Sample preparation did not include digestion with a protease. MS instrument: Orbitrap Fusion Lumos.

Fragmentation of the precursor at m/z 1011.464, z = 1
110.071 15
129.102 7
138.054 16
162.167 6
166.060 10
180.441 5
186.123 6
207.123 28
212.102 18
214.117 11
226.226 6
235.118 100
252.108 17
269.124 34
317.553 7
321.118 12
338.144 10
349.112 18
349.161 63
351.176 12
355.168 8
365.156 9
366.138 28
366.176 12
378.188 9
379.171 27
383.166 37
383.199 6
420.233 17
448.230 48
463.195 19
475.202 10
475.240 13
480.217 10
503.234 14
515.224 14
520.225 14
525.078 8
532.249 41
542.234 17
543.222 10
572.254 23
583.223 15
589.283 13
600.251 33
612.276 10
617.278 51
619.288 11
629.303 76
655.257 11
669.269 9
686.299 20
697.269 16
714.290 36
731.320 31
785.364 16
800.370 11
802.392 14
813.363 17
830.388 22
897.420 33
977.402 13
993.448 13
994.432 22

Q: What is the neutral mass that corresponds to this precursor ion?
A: 1010.457 Da, from (m/z − 1.00728) × 1.

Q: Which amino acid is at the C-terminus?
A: The residue is tyrosine (Y).

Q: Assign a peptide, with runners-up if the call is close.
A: NPGNPHNVY
Confidence: near certain, 99%

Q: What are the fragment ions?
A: 235.118 = internal-PH | 629.303 = y5 | 349.161 = internal-NPH | 617.278 = b6 | 448.230 = internal-PHNV | 532.249 = y4 | 383.166 = b4 | 714.290 = b7-NH3 | 269.124 = b3 | 600.251 = b6-NH3 | 897.420 = y8 | 731.320 = b7 | 207.123 = internal-PH-CO | 366.138 = b4-NH3 | 830.388 = b8 | 994.432 = prec-NH3 | 463.195 = b5-NH3 | 212.102 = b2 | 813.363 = b8-NH3 | 252.108 = internal-HN | 110.071 = imm H | 503.234 = internal-PGNPH | 515.224 = y4-NH3 | 802.392 = a8 | 589.283 = a6 | 993.448 = prec-H2O | 351.176 = internal-HNV | 366.176 = internal-PGNP | 800.370 = y7 | 214.117 = internal-NV | 480.217 = b5 | 612.276 = y5-NH3 | 365.156 = b4-H2O | 355.168 = a4 | 186.123 = internal-NV-CO

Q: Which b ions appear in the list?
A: b2, b3, b4, b5, b6, b7 and b8.